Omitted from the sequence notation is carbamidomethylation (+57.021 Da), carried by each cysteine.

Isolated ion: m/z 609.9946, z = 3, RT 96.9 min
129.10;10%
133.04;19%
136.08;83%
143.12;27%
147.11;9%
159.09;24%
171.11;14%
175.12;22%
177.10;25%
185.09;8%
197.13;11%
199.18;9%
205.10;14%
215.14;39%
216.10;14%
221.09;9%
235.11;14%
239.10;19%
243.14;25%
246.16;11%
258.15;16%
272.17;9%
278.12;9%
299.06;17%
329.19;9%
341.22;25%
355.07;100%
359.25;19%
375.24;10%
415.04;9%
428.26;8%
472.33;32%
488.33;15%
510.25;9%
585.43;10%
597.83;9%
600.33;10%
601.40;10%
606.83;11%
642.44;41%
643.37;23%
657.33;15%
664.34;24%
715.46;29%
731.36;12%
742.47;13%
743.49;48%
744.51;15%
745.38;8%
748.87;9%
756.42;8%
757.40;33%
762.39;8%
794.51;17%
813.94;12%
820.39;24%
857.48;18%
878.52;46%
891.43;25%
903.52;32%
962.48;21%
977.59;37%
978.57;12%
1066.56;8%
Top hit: GLTNYAAAYCTGLLLAR, 99%
Molecular formula: C81H130N22O24S
Calculated mass: 1826.9349 Da
Error: +14.8 ppm
Share of listed intensity explained: 28%
Taxon: Homo sapiens
Precursor neutral mass: 1826.962 Da
Order taken from the database: G1-L2, T3-A8, G12-L13
Explained peaks:
129.10;10% [unknown]
133.04;19% [imm(C(cam))]
136.08;83% [imm(Y)]
143.12;27% [a2]
147.11;9% [unknown]
159.09;24% [unknown]
171.11;14% [b2]
175.12;22% [y1]
177.10;25% [unknown]
185.09;8% [unknown]
197.13;11% [unknown]
199.18;9% [unknown]
205.10;14% [unknown]
215.14;39% [unknown]
216.10;14% [unknown]
221.09;9% [unknown]
235.11;14% [unknown]
239.10;19% [unknown]
243.14;25% [unknown]
246.16;11% [y2]
258.15;16% [unknown]
272.17;9% [unknown]
278.12;9% [unknown]
299.06;17% [unknown]
329.19;9% [LTN internal]
341.22;25% [unknown]
355.07;100% [unknown]
359.25;19% [y3]
375.24;10% [unknown]
415.04;9% [unknown]
428.26;8% [unknown]
472.33;32% [y4]
488.33;15% [unknown]
510.25;9% [unknown]
585.43;10% [unknown]
597.83;9% [unknown]
600.33;10% [unknown]
601.40;10% [unknown]
606.83;11% [unknown]
642.44;41% [y6]
643.37;23% [unknown]
657.33;15% [unknown]
664.34;24% [unknown]
715.46;29% [unknown]
731.36;12% [unknown]
742.47;13% [unknown]
743.49;48% [y7]
744.51;15% [unknown]
745.38;8% [unknown]
748.87;9% [unknown]
756.42;8% [unknown]
757.40;33% [unknown]
762.39;8% [b8]
794.51;17% [unknown]
813.94;12% [unknown]
820.39;24% [unknown]
857.48;18% [unknown]
878.52;46% [unknown]
891.43;25% [unknown]
903.52;32% [y8]
962.48;21% [unknown]
977.59;37% [unknown]
978.57;12% [unknown]
1066.56;8% [unknown]

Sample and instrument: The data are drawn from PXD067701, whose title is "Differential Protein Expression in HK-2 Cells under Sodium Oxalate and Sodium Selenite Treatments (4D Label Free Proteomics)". This one is from Homo sapiens. Urea lysis, FASP trypsin digestion; nanoLC (EASY nLC 1200, 30 cm C18, 150 min gradient) on Q Exactive HF-X, data-dependent acquisition, HCD top 60. Recorded for this sample: strain: HK-2; material: cells. Enzymatic digestion was performed using trypsin. Fragmentation was done with HCD.